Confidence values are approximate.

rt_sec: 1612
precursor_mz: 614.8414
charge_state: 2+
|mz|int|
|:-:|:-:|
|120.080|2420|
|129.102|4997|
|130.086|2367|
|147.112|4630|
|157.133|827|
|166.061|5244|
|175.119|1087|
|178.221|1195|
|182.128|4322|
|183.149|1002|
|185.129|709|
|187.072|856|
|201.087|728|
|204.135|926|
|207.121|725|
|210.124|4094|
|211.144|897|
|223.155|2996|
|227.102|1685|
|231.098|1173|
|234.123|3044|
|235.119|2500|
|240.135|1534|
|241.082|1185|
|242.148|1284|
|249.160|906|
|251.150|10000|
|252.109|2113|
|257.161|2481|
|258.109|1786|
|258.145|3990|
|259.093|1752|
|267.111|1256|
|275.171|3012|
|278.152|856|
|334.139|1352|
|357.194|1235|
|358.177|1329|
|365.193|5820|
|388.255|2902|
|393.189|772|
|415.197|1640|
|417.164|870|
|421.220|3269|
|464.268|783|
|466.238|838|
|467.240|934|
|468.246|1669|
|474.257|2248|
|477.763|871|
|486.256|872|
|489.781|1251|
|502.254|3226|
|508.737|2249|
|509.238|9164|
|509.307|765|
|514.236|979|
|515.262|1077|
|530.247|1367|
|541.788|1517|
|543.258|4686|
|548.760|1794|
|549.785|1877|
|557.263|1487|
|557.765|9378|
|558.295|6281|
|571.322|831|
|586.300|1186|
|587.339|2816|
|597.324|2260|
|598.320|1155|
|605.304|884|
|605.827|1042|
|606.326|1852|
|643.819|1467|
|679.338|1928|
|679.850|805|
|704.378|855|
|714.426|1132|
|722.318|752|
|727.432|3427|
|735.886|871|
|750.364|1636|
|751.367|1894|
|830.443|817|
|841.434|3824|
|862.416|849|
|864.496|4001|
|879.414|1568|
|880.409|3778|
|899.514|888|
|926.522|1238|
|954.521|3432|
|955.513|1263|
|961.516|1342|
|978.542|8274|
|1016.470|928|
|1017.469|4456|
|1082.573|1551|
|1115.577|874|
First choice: IHNHLPEIQK, firm
Mods: none; Calculated mass: 1227.6724 Da; Intensity explained: 45%; Cleavages seen: 7 of 9; Observed mass: 1227.668 Da
Ion assignments:
129.102 → y1-H2O
130.086 → y1-NH3
147.112 → y1
223.155 → a2
251.150 → b2
257.161 → y2-H2O
258.145 → y2-NH3
275.171 → y2
365.193 → b3
388.255 → y3
421.220 → b7^2+
468.246 → internal PEIQ
474.257 → a4
477.763 → b8^2+
489.781 → y8^2+
502.254 → b4
541.788 → b9^2+
549.785 → y9-NH3^2+
558.295 → y9^2+
597.324 → b5-H2O
598.320 → b5-NH3
605.827 → p-H2O^2+
606.326 → p-NH3^2+
727.432 → y6
841.434 → b7
864.496 → y7
926.522 → a8
954.521 → b8
961.516 → y8-NH3
978.542 → y8
1082.573 → b9
1115.577 → y9

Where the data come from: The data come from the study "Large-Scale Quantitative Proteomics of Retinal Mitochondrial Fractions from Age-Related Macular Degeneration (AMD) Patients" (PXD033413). The sample originates from Homo sapiens. Sample conditions: material: retinal pigment epithelium, organelle-enriched fraction; clinical group: no AMD (Minnesota Grading System stage 1). Digestion was done with trypsin. Instrument for these spectra: Orbitrap Fusion Lumos.